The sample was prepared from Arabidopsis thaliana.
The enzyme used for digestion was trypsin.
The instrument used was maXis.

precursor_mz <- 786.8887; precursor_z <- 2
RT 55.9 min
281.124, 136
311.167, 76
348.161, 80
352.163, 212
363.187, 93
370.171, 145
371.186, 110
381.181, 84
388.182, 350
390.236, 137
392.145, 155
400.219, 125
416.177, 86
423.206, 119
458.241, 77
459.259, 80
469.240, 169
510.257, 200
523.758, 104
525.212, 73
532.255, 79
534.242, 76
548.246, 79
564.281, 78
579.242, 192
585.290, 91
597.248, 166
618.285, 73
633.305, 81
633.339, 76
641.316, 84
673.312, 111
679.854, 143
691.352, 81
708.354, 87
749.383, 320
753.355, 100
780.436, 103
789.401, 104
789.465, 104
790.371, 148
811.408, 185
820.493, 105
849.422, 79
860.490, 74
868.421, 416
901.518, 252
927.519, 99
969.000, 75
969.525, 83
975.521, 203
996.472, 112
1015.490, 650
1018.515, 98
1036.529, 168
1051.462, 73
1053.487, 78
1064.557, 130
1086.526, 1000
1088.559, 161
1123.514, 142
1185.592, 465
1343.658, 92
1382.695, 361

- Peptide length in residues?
  Length: 16 residues.

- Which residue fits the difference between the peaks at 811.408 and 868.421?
  Measured gap 57.013 versus residue mass 57.021: a match to glycine (G).

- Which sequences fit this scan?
  ASASAVAFGMGLFSEK [99%]

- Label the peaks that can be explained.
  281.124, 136 none
311.167, 76 none
348.161, 80 none
352.163, 212 none
363.187, 93 y3
370.171, 145 b5-H2O
371.186, 110 none
381.181, 84 none
388.182, 350 b5
390.236, 137 none
392.145, 155 none
400.219, 125 none
416.177, 86 none
423.206, 119 none
458.241, 77 none
459.259, 80 none
469.240, 169 b6-H2O
510.257, 200 y4
523.758, 104 none
525.212, 73 none
532.255, 79 none
534.242, 76 none
548.246, 79 none
564.281, 78 none
579.242, 192 none
585.290, 91 none
597.248, 166 none
618.285, 73 none
633.305, 81 none
633.339, 76 none
641.316, 84 none
673.312, 111 none
679.854, 143 none
691.352, 81 none
708.354, 87 none
749.383, 320 none
753.355, 100 none
780.436, 103 none
789.401, 104 none
789.465, 104 none
790.371, 148 none
811.408, 185 y7
820.493, 105 none
849.422, 79 none
860.490, 74 none
868.421, 416 y8
901.518, 252 none
927.519, 99 none
969.000, 75 none
969.525, 83 none
975.521, 203 none
996.472, 112 none
1015.490, 650 y9
1018.515, 98 none
1036.529, 168 none
1051.462, 73 none
1053.487, 78 none
1064.557, 130 none
1086.526, 1000 y10
1088.559, 161 none
1123.514, 142 none
1185.592, 465 y11
1343.658, 92 y13
1382.695, 361 none